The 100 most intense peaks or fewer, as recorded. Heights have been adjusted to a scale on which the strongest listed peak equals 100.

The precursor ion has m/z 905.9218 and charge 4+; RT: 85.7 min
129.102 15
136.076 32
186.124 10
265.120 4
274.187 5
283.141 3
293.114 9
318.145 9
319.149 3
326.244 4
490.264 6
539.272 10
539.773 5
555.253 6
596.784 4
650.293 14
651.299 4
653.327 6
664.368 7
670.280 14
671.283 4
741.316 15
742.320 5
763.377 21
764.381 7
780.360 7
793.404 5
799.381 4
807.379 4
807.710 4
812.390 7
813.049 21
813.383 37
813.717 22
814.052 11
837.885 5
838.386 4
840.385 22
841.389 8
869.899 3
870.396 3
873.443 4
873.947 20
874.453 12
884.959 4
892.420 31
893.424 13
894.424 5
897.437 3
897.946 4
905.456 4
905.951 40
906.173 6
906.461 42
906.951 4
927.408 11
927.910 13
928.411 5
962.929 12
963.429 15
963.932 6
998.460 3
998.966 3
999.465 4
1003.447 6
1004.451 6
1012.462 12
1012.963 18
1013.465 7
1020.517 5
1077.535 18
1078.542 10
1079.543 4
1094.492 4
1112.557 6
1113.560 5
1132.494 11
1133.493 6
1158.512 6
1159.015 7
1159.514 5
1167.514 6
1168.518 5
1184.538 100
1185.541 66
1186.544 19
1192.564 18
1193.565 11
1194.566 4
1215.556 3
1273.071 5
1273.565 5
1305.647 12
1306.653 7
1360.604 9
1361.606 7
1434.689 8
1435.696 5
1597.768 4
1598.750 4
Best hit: RGFGFVEFEDPRDADDAVYELDGKELC[Carbamidomethyl]SERV
Match confidence: very strong
Molecular formula: C157H234N42O55S | Calculated monoisotopic mass: 3619.6525 Da | Share of listed intensity explained: 69% | Backbone bonds with an ion: 17 of 30 | Protein match: Serine/arginine-rich splicing factor 5 (SRSF5, Q13243) | Organism: Homo sapiens | Measured neutral mass: 3619.658 Da | Stretches of unproven order: R1-E7, F8-D10, P11-A14, S28-E29, R30-V31
Peak labels: 136.076 -> immonium Y, 186.124 -> int. GK, 265.120 -> int. YE-CO, 274.187 -> y2, 293.114 -> int. YE, 490.264 -> y4, 539.272 -> y9^2, 539.773 -> y9^2 M+1, 555.253 -> int. PRDAD, 596.784 -> y10^2, 650.293 -> y5, 651.299 -> y5 M+1, 653.327 -> y11^2, 670.280 -> int. PRDADD, 671.283 -> int. PRDADD M+1, 763.377 -> y6, 764.381 -> y6 M+1, 793.404 -> b7, 799.381 -> y13^2, 812.390 -> b14^2, 813.049 -> y21^3, 813.383 -> y21^3 M+1, 813.717 -> y21^3 M+2, 814.052 -> y21^3 M+3, 869.899 -> b15^2, 870.396 -> b15^2 M+1, 892.420 -> y7, 893.424 -> y7 M+1, 894.424 -> y7 M+2, 927.408 -> b16^2, 927.910 -> b16^2 M+1, 928.411 -> b16^2 M+2, 962.929 -> b17^2, 963.429 -> b17^2 M+1, 963.932 -> b17^2 M+2, 1003.447 -> b18-H2O^2, 1012.462 -> b18^2, 1012.963 -> b18^2 M+1, 1013.465 -> b18^2 M+2, 1020.517 -> y8, 1077.535 -> y9, 1078.542 -> y9 M+1, 1079.543 -> y9 M+2, 1158.512 -> b20^2, 1159.015 -> b20^2 M+1, 1159.514 -> b20^2 M+2, 1167.514 -> b10-NH3, 1168.518 -> b10-NH3 M+1, 1184.538 -> b10, 1185.541 -> b10 M+1, 1186.544 -> b10 M+2, 1192.564 -> y10, 1193.565 -> y10 M+1, 1194.566 -> y10 M+2, 1305.647 -> y11, 1306.653 -> y11 M+1, 1434.689 -> y12, 1435.696 -> y12 M+1, 1597.768 -> y13

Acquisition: Sample species: Homo sapiens. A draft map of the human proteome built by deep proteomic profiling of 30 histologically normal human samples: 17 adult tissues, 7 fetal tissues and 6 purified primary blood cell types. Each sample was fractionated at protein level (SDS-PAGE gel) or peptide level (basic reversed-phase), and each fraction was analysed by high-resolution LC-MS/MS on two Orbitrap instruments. Sample conditions: clinical group: histologically normal; time: fetal; material: liver; extract: basic reversed-phase peptide fractionation; method: basic reversed-phase fractionation, LTQ Orbitrap Elite; fraction: 04. Fragmentation technique: HCD.